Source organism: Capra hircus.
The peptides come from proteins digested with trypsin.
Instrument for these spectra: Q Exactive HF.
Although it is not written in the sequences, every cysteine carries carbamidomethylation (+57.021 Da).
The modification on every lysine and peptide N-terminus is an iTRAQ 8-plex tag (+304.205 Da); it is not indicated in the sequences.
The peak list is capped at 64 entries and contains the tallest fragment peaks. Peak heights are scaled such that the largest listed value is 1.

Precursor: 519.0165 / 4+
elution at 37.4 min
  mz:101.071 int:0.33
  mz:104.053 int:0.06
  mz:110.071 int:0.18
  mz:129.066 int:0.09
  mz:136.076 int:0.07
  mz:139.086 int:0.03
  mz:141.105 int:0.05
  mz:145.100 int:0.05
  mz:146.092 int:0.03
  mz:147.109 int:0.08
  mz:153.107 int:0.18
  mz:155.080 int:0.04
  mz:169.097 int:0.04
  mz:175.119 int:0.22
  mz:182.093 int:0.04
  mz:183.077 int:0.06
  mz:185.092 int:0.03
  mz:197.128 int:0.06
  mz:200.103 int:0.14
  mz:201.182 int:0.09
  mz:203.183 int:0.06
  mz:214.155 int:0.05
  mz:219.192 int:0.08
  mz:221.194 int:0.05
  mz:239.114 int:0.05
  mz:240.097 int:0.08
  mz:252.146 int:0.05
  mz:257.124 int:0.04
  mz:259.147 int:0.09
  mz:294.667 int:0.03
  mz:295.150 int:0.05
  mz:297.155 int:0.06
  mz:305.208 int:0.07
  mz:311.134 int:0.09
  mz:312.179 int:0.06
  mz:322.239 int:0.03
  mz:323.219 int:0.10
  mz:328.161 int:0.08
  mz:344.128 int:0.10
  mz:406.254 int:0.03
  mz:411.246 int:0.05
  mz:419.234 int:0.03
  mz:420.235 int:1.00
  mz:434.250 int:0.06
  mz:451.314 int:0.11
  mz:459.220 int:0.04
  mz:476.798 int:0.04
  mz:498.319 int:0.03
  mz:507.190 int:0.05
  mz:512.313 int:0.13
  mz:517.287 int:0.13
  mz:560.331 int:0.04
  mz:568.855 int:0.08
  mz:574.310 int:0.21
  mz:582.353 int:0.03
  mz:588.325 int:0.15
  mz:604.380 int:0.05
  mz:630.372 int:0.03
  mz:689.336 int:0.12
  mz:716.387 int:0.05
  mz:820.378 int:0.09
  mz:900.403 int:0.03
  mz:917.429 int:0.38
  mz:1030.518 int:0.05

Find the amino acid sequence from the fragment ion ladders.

At charge 4+, a precursor m/z of 519.0165 gives a neutral mass of 2072.037 Da.

Series: y; read from: C-terminus; start: water plus a proton (19.018):
y1 175.119: +156.101 = R
y2 312.179: +137.060 = H
y3 411.246: +99.067 = V
y4 574.310: +163.064 = Y
y5 689.336: +115.026 = D
y6 820.378: +131.042 = M
y7 917.429: +97.051 = P
y8 1030.518: +113.089 = L/I
The gap from the last y ion to the whole peptide (MH+) is 1042.53, which corresponds to an unresolved gap

Reading from the N-terminal end, the b series starts at a proton (1.007):
b1 420.235: +419.228 = D with the terminal +304.21
b2 517.287: +97.052 = P
b3 588.325: +71.038 = A
b4 716.387: +128.062 = Q

The complement of y 1030.518 lies 327.15 from b 716.387: an unresolved gap

That gives DPAQ(327.15 Da)LPMDYVHR; these steps do not settle the rest. L = Leu or Ile.

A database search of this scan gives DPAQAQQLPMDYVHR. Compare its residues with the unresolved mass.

327.15: AQQ, 327.154 by calculation
The peptide's calculated mass is 2072.042 Da.

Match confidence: firm
Annotation:
175.119  y1
312.179  y2
411.246  y3
574.310  y4
689.336  y5
820.378  y6
917.429  y7
459.220  y7^2
1030.518  y8
420.235  b1
517.287  b2
588.325  b3
716.387  b4
295.150  y2-17
900.403  y7-17
560.331  a3
169.097  PA internal
200.103  AQ internal
257.124  QQ internal
297.155  PAQ internal
328.161  QAQ internal
344.128  PMD internal
507.190  PMDY internal
101.071  Imm-Q
104.053  Imm-M
110.071  Imm-H
136.076  Imm-Y